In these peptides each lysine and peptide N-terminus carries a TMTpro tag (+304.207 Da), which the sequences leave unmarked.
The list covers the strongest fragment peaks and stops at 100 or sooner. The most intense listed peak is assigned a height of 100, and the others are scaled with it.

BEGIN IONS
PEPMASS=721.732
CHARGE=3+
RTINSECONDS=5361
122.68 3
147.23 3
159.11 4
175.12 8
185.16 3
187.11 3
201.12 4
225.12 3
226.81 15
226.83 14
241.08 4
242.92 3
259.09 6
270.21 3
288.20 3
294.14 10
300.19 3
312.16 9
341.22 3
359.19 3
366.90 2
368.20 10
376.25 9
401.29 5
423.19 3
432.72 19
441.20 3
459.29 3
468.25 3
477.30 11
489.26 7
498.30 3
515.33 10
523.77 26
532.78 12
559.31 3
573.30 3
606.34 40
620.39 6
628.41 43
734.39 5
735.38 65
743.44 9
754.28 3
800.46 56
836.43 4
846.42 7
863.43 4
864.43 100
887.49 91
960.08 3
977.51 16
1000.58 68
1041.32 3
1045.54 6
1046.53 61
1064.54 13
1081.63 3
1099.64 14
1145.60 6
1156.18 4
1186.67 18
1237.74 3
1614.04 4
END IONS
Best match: ATEEELSVLSGDLNLLR (0.99)
Modified residues: only the fixed ones; Monoisotopic mass: 2162.1755 Da; Share of listed intensity explained: 78%; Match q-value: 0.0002; Source protein: Uncharacterized protein (Bd3599, Q6MHF0); Protein positions: 427-443; Order not shown by the fragments: none
Fragment annotation:
internal-SV-CO: 159.11
y_1: 175.12
internal-SV: 187.11
internal-LS: 201.12
internal-EE-H2O: 241.08
internal-EE: 259.09
y_2: 288.20
internal-LSV: 300.19
internal-LNL: 341.22
b_1: 376.25
y_3: 401.29
b_2-H2O: 459.29
b_2: 477.30
y_4-NH3: 498.30
y_4: 515.33
b_3: 606.34
y_5: 628.41
b_4: 735.38
y_6: 743.44
y_7: 800.46
a_5: 836.43
b_5-H2O: 846.42
b_5: 864.43
y_8: 887.49
b_6: 977.51
y_9: 1000.58
b_7-H2O: 1046.53
b_7: 1064.54
y_10-H2O: 1081.63
y_10: 1099.64
b_8-H2O: 1145.60
y_11: 1186.67

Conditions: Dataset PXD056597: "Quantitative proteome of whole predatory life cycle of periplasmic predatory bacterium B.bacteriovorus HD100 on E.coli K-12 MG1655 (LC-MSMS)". Taxon: Bdellovibrio bacteriovorus HD100. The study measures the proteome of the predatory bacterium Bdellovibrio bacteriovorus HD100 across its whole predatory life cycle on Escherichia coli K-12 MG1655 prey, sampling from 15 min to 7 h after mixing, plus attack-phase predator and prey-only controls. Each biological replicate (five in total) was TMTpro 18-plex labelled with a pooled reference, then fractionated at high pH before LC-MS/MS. Recorded for this sample: strain: HD100 and K-12 MG1655; material: cell pellet; genotype: wild type; medium: Ca/HEPES buffer. The digesting enzyme was trypsin. Spectra were acquired on Orbitrap Fusion Lumos.